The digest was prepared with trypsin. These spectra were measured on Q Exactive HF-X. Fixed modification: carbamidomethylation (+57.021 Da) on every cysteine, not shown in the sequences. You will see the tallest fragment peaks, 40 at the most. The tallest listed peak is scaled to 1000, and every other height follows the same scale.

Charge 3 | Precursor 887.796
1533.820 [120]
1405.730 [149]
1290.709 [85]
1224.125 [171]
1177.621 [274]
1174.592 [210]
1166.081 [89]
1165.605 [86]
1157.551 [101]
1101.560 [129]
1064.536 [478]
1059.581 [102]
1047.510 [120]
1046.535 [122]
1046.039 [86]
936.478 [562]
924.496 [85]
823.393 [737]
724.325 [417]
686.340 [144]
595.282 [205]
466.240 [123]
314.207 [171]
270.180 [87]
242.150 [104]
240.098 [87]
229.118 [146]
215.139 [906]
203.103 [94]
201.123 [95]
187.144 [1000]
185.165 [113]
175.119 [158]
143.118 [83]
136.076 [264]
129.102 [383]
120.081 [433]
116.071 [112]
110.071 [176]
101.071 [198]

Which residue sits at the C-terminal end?
Arginine, R.

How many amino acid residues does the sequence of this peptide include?
The peptide has 22 residues.

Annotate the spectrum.
mz,ion
175.12,y_1
466.24,y_3
595.28,y_4
724.33,y_5
823.39,y_6
936.48,y_7
1064.54,y_8
1177.62,y_9
1290.71,y_10
1405.73,y_11
1533.82,y_12
924.50,y_15^2
1046.04,y_17^2
1174.59,y_19^2
1224.13,y_20^2
215.14,b_2
314.21,b_3
686.34,b_12^2
1046.54,y_8-18
1047.51,y_8-17
1101.56,y_18-17^2
1166.08,y_19-17^2
187.14,a_2
201.12,int(SI)
229.12,int(VE)
242.15,int(LQ)
101.07,imm. Q
136.08,imm. Y

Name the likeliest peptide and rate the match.
1. TLVEQQDNSIKDLLQIVEEQYR	99%